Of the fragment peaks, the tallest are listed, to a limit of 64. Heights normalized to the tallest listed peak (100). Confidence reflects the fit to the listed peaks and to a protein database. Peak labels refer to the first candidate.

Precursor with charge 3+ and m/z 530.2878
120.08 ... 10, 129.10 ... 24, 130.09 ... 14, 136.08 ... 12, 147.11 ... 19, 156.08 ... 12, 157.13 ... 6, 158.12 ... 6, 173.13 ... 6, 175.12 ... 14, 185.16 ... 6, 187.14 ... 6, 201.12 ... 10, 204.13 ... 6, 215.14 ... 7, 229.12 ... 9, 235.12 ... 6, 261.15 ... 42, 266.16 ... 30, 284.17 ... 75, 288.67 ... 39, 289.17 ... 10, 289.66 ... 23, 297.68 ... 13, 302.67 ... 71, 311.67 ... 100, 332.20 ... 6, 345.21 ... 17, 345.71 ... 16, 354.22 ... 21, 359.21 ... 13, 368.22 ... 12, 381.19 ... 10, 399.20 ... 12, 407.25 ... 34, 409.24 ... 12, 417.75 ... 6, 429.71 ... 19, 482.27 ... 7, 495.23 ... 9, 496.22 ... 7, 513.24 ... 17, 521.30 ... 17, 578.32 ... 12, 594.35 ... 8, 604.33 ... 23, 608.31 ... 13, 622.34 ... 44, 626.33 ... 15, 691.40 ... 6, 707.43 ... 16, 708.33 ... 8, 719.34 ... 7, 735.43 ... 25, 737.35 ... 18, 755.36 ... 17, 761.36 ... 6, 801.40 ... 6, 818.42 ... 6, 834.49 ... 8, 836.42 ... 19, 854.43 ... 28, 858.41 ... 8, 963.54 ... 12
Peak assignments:
mz,ion
147.11,y1 +K
284.17,y2 +H
399.20,y3 +N(+0.98)
513.24,y4 +N
626.33,y5 +I
755.36,y6 +E
854.43,y7 +V
407.25,b3 +RLH
204.13,b3^2
521.30,b4 +N
261.15,b4^2
622.34,b5 +T
311.67,b5^2
735.43,b6 +I
368.22,b6^2
834.49,b7 +V
417.75,b7^2
963.54,b8 +E
482.27,b8^2
129.10,y1-H2O
130.09,y1-NH3
266.16,y2-H2O
381.19,y3-H2O
495.23,y4-H2O
496.22,y4-NH3
737.35,y6-H2O
836.42,y7-H2O
604.33,b5-H2O
302.67,b5-H2O^2
359.21,b6-H2O^2
409.24,b7-NH3^2
594.35,a5
707.43,a6
187.14,internal TI-CO
201.12,internal VE-CO
215.14,internal TI
229.12,internal VE
Assignment: RLHNTIVEINN(+0.98)HK - 95%
Molecular formula: C68H113N23O21 | Calculated mass: 1587.8481 Da | Intensity explained: 72% | Cleavages seen: 10 of 12 | From protein: Structural maintenance of chromosomes protein 4 (SMC4, Q9NTJ3) | Position in protein: 886-898 | Organism: Homo sapiens | Order not fixed by the main ion series: R1-H3

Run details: Species sampled: Homo sapiens. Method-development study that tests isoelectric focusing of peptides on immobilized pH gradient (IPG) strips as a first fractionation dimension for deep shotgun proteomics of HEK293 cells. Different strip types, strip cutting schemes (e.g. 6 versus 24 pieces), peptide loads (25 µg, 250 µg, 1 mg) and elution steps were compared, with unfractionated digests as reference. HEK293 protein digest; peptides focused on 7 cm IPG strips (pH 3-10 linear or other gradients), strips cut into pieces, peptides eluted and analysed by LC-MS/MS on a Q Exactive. Recorded for this sample: run type: fraction series; strain: HEK293; material: cells; dose: 250 µg peptide; fraction: 06. The enzyme used for digestion was trypsin. Fragmentation was carried out by HCD.